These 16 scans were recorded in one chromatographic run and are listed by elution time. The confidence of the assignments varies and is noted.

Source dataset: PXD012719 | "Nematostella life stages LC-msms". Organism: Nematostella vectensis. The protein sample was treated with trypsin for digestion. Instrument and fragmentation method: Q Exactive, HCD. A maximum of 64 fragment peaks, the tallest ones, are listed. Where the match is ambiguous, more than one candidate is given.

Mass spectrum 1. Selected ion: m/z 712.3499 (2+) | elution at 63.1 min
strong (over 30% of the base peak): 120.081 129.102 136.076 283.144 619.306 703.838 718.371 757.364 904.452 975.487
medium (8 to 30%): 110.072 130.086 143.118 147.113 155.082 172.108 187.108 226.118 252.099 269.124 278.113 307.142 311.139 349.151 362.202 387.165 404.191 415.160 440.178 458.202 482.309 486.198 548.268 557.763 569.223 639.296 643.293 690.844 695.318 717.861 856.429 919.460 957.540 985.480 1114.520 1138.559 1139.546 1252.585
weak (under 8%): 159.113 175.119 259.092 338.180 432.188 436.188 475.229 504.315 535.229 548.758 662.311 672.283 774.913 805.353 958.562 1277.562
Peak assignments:
129.102	y1-H2O
130.086	y1-NH3
136.076	imm Y
147.113	y1
172.108	b1
269.124	b2-NH3
349.151	int NYA
362.202	y3
432.188	b3-NH3
535.229	int NYAW
548.268	y5
619.306	y6
639.296	b11²⁺
703.838	precursor-NH3²⁺
718.371	y7
904.452	y8
975.487	y9
1138.559	y10
1252.585	y11
Putative peptide: [Carbamyl]-KNYAWVAGESQK
How sure: 75%
Alternative assignments: K[Carbamyl]NYAWVAGESQK, 15%
Localization is not certain.

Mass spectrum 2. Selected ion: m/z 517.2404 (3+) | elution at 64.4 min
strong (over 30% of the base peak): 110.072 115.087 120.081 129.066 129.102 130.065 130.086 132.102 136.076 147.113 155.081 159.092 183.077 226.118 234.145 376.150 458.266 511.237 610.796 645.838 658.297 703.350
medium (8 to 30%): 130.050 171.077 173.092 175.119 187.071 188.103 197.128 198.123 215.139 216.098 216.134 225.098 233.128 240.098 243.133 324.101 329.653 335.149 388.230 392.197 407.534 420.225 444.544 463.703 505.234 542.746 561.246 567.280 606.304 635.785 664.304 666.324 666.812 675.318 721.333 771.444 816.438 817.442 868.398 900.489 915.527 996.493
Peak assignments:
110.072	imm H
120.081	imm F
129.102	y1-H2O
130.086	y1-NH3
147.113	y1
159.092	imm W
173.092	a2
183.077	b2-H2O
216.134	y2-H2O
234.145	y2
407.534	y9³⁺
420.225	y3
463.703	b8-H2O²⁺
511.237	precursor-H2O³⁺
567.280	y8²⁺
606.304	y4
610.796	y9²⁺
664.304	b6-H2O
675.318	y10²⁺
721.333	y5
868.398	y6
996.493	y7
Putative peptide: EAESHKFDWWSK
How sure: 99%

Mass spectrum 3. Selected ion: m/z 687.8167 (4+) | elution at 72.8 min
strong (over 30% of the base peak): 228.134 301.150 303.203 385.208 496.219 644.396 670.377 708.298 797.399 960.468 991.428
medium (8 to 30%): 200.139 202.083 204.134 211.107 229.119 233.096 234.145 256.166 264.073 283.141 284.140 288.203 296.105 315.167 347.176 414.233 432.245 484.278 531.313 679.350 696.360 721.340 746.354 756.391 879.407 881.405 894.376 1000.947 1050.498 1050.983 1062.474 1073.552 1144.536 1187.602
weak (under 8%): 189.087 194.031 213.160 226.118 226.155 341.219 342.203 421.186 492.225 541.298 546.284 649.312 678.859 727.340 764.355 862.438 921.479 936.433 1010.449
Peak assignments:
200.139	a2
211.107	b2-NH3
228.134	b2
421.186	y3
492.225	y4
496.219	y8²⁺
708.298	y6
894.376	y7
936.433	y16²⁺
991.428	b9
1000.947	y17²⁺
1062.474	y9
Putative peptide: LNMTSTVEDSNDKHLAPWSEAC[Carbamidomethyl]NK at M+1
How sure: 90%

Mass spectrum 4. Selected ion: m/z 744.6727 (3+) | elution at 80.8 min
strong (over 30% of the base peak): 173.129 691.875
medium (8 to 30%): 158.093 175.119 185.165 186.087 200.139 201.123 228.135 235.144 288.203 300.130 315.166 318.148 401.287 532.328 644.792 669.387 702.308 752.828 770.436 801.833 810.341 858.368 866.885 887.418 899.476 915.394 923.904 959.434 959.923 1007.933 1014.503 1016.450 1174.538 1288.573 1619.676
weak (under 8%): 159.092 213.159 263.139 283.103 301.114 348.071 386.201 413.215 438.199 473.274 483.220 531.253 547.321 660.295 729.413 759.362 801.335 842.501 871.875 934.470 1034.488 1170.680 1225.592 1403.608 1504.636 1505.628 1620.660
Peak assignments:
158.093	a2
159.092	imm W
186.087	b2
752.828	y12²⁺
801.335	y13-NH3²⁺
801.833	y13-NH3²⁺ M+1
Putative peptide: NALEQGNSTAWETSKEYRM[Oxidation] at M+1
How sure: 15%
Alternative assignments: NALEQGN[Deamidated]STAWETSKEYRM[Oxidation], 5%; NALEQGN[Deamidated]STAW[Oxidation]ETSKEYRM, 5%

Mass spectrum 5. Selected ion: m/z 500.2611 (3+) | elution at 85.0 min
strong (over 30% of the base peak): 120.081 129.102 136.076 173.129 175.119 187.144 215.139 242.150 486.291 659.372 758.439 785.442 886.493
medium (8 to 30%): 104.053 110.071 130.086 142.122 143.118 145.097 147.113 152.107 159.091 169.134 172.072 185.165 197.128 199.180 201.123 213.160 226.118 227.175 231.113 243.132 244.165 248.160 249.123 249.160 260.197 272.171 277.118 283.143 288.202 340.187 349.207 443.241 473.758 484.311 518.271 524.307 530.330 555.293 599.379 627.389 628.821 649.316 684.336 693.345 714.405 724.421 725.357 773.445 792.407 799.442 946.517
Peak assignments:
120.081	imm F
136.076	imm Y
175.119	y1
215.139	a2
243.132	b2
272.171	y2
473.758	y8²⁺
555.293	y9²⁺
627.389	y5
628.821	y10²⁺
684.336	y11-H2O²⁺
693.345	y11²⁺
724.421	y6-H2O
799.442	y7
946.517	y8
Putative peptide: IEFYFGDKNLPR
How sure: 99%

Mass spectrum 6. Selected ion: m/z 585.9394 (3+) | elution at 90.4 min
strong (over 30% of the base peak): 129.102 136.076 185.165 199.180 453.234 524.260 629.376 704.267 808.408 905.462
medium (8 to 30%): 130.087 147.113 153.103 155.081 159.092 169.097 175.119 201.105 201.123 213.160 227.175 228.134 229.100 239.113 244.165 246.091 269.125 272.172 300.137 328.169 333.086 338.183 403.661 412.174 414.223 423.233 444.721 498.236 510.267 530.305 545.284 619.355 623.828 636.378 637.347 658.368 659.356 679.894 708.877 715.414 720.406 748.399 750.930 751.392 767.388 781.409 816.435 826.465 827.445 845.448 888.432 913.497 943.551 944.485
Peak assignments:
136.076	imm Y
159.092	imm W
175.119	y1
269.125	int PGN
333.086	b2
338.183	y2
444.721	y7-NH3²⁺
453.234	y7²⁺
524.260	y3
637.347	y4
704.267	b5
751.392	y5
808.408	y6
888.432	y7-NH3
905.462	y7
Putative peptide: [Carbamidomethyl]-C[Carbamidomethyl]DKNEFPGNLWYR
How sure: 35%

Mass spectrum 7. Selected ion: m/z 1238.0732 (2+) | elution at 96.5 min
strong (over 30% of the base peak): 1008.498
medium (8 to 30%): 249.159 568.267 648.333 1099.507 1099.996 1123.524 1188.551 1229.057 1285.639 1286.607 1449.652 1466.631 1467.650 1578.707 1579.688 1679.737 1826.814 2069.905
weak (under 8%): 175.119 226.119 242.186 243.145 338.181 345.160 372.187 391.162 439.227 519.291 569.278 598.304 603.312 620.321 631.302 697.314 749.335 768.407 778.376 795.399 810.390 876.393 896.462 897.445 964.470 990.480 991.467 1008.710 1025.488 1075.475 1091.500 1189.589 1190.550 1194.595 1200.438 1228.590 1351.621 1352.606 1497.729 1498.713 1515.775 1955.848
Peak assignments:
175.119	y1
242.186	int LK
243.145	int KN
249.159	a2
338.181	y2
372.187	int KNE
391.162	int NEF
439.227	y3
519.291	b4
568.267	y4
631.302	b5-NH3
648.333	b5
697.314	y5
778.376	b6-NH3
795.399	b6
810.390	y6
896.462	b7
990.480	y8-H2O
991.467	y8-NH3
1008.498	y8
1025.488	b8
1099.507	y17²⁺
1123.524	y9
1188.551	b9
1229.057	precursor-NH3²⁺
1286.607	y10
1351.621	b10
1449.652	y11
1466.631	b11
1578.707	y12
1679.737	y13
1826.814	y14
1955.848	y15
2069.905	y16
Putative peptide: YLKNEFTEYYDPTLEETYR at M+1
How sure: 99%

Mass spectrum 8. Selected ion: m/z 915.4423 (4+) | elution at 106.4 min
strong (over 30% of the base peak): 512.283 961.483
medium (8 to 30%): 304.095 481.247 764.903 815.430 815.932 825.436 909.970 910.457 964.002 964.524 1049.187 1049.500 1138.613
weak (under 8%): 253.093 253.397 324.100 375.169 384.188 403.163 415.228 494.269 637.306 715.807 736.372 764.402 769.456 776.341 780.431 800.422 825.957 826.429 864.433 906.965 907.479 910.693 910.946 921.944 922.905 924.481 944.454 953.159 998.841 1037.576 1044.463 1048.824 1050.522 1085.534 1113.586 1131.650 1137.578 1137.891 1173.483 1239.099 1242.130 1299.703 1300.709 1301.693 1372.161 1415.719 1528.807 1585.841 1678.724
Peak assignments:
304.095	b3
375.169	a4
403.163	b4
415.228	y4
512.283	y5
715.807	b12²⁺
825.436	y16²⁺
964.002	y18²⁺
1048.824	b28³⁺
1113.586	y21²⁺
1173.483	b10
1242.130	y23²⁺
Putative peptide: DMGVMEHMIEKEEGINYTIVRPAGLTNDPPNGK at M+3
How sure: 75%
Alternative assignments: DMGVMEHMIEKEEGIN[Deamidated]YTIVRPAGLTNDPPNGK at M+2, 10%
A deamidated peptide is hard to tell from a heavier isotope of the unmodified one.

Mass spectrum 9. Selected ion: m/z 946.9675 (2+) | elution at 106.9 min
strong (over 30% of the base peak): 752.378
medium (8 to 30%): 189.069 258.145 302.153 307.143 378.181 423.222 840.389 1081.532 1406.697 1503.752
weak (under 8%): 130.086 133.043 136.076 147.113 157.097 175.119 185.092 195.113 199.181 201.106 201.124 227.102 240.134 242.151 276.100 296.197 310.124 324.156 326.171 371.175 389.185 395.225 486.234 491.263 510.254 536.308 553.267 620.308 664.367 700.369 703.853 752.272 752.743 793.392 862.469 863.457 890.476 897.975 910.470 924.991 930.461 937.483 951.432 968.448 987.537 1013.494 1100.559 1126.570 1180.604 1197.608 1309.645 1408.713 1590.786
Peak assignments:
130.086	y1-NH3
133.043	imm C(cam)
136.076	imm Y
147.113	y1
157.097	int SP-CO
185.092	int SP
189.069	b2
195.113	int PP
201.124	int LS
227.102	int PE
240.134	int GLS-H2O
242.151	int IQ
258.145	int GLS
302.153	b3
307.143	y2
324.156	int PPE
326.171	int PEV
371.175	b4-H2O
378.181	y3
389.185	b4
395.225	int LSPP
423.222	int PPEV
486.234	b5
491.263	y4
536.308	int PPEVI
620.308	y5
664.367	int PPEVIQ
703.853	y12²⁺
752.378	y13²⁺
793.392	b8-H2O
840.389	y7
951.432	y8-NH3
968.448	y8
1081.532	y9
1180.604	y10
1309.645	y11
1406.697	y12
1503.752	y13
1590.786	y14
Putative peptide: MGLSPPEVIQGYELAC[Carbamidomethyl]K at M+1
How sure: 99%

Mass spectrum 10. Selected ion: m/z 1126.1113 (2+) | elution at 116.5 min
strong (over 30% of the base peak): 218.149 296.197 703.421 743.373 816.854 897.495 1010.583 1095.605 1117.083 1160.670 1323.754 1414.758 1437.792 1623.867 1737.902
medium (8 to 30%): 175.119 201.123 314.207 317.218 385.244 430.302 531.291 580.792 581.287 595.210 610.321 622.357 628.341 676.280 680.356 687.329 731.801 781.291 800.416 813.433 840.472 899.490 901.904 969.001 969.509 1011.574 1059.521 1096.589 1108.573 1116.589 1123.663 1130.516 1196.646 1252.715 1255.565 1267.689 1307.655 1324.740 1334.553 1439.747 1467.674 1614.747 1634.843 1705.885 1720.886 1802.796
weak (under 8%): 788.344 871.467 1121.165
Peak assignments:
201.123	b2
218.149	y2
296.197	b3-H2O
314.207	b3
317.218	y3
385.244	b4
430.302	y4
610.321	b6-NH3
703.421	y6
813.433	b7
840.472	y7
897.495	y8
969.001	y17²⁺
969.509	y17²⁺ M+1
1010.583	y9
1116.589	precursor-H2O²⁺
1117.083	precursor-NH3²⁺
1123.663	y10
1252.715	y11
1323.754	y12
1437.792	y13
1623.867	y14
1720.886	y15-NH3
1737.902	y15
Putative peptide: LSLAQNWNAELLGHC[Carbamidomethyl]LLVAK at M+1
How sure: 99%

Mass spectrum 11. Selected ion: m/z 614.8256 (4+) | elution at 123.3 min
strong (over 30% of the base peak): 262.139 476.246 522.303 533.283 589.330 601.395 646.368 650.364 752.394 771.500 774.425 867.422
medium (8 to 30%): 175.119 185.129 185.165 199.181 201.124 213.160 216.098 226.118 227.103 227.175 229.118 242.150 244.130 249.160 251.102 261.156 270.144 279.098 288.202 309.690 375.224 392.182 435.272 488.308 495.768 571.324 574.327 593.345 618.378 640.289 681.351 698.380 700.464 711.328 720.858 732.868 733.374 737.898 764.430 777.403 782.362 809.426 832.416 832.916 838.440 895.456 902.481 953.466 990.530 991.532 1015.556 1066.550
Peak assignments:
175.119	y1
216.098	int GAS
288.202	y2
435.272	y3
522.303	y4
533.283	b4
593.345	y5
646.368	b5
650.364	y6
720.858	y13²⁺
774.425	b6
777.403	y14²⁺
809.426	b13²⁺
832.916	y15-NH3²⁺
838.440	y8
902.481	b7
953.466	y9
1066.550	y10
Putative peptide: FRTQLQQLMDKLDSTGASFIR at M+1
How sure: 99%

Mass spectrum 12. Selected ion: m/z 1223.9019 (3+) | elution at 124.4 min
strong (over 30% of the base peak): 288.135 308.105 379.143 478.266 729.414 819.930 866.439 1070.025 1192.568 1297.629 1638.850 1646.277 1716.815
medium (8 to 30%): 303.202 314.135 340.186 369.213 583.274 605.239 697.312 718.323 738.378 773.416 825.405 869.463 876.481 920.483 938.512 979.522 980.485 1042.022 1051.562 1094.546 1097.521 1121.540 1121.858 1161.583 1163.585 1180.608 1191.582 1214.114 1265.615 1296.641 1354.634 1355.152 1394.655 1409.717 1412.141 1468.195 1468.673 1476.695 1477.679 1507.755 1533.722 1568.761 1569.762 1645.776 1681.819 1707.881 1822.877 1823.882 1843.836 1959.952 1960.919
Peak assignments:
308.105	b2
340.186	int PEI
369.213	int VPTA
379.143	b3
478.266	y4
583.274	int PEIQD
605.239	b5
697.312	int PEIQDN
718.323	b6
819.930	y14²⁺
866.439	y7
869.463	y15²⁺
979.522	y8
1070.025	y19²⁺
1094.546	y9
1097.521	y29³⁺
1191.582	y21²⁺
1297.629	y23²⁺
1354.634	y24²⁺
1638.850	y14
1645.776	y29²⁺
1646.277	y29²⁺ M+1
Putative peptide: FC[Carbamidomethyl]APEIQDNPDGWGPC[Carbamidomethyl]SVPTAFKDIPYQPFSK at M+1
How sure: 85%

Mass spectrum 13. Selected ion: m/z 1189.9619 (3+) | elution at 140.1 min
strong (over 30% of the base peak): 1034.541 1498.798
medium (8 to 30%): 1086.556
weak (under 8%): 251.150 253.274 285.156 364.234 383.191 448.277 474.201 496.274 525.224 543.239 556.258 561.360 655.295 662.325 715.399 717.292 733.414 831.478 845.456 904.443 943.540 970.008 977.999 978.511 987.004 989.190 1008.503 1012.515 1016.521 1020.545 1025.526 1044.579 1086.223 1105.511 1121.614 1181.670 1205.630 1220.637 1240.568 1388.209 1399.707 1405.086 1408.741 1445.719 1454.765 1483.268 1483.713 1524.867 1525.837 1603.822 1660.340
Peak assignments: none made
Putative peptide: none found

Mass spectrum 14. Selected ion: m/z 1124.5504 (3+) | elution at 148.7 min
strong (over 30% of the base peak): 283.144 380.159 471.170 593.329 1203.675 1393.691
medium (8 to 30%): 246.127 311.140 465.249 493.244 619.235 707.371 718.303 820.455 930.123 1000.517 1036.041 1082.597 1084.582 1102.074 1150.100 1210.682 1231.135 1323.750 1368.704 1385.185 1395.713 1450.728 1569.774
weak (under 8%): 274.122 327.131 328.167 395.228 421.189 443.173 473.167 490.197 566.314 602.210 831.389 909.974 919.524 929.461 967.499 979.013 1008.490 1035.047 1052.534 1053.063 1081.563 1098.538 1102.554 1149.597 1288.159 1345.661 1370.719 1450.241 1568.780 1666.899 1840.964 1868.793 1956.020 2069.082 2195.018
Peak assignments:
246.127	int C[Carbamidomethyl]L-CO
274.122	int C[Carbamidomethyl]L
283.144	a2
311.140	b2
327.131	int PDN
395.228	y3
443.173	a3
471.170	b3
490.197	int PDNY
593.329	y5
619.235	int PDNYE
707.371	y6
718.303	int PDNYEV
820.455	y7
919.524	y8
1035.047	y18²⁺
1082.597	y9
1084.582	y19²⁺
1210.682	y10
1323.750	y11
1385.185	y24-NH3²⁺
1393.691	y24²⁺
1450.241	y25²⁺
1666.899	y14
1840.964	y16
1956.020	y17
2069.082	y18
Putative peptide: FYC[Carbamidomethyl]LPDNYEVIDSSLDDIKYVLNPTFTK at M+2
How sure: 95%

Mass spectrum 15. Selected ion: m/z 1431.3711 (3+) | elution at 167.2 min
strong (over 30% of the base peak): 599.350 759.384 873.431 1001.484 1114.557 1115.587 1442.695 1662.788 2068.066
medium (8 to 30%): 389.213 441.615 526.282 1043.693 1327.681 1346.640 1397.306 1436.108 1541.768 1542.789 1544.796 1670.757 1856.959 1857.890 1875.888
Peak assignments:
389.213	y3
526.282	int PLSEV
599.350	y5
759.384	y6
873.431	y7
1001.484	y8
1114.557	y9
1327.681	y11
1442.695	y12
1541.768	y13
1662.788	b14
Putative peptide: FLGPEIFFHPEFSNPDFTTPLSEVVDNVIQNC[Carbamidomethyl]PIDVR at M+2
How sure: 90%

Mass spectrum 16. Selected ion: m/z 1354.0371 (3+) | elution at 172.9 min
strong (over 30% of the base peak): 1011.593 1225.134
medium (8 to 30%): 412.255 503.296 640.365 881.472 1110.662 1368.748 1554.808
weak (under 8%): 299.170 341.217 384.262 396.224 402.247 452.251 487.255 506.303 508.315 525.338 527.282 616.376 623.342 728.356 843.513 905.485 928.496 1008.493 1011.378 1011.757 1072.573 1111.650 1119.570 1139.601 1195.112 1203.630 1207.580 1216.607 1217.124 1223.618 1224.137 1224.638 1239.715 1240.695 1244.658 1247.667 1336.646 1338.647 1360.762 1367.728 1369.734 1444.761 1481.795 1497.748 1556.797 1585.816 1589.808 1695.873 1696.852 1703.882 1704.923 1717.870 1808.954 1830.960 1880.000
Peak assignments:
299.170	b3
341.217	int NLL
384.262	a4
396.224	int PAGGI
402.247	y4
412.255	b4
487.255	int PFLE
503.296	y5
506.303	y11²⁺
508.315	b5-NH3
525.338	b5
616.376	y6
623.342	b6-NH3
640.365	b6
843.513	y9
881.472	b9
1011.593	y11
1110.662	y12
1239.715	y13
1367.728	b13
1368.748	y14
1554.808	y16
1589.808	y30²⁺
1695.873	b16
1717.870	y17
1830.960	y18
1880.000	b18
Putative peptide: IANLLDPGSPFLELSQLAGYELYGEEEVPAGGIITGIGR at M+1
How sure: 98%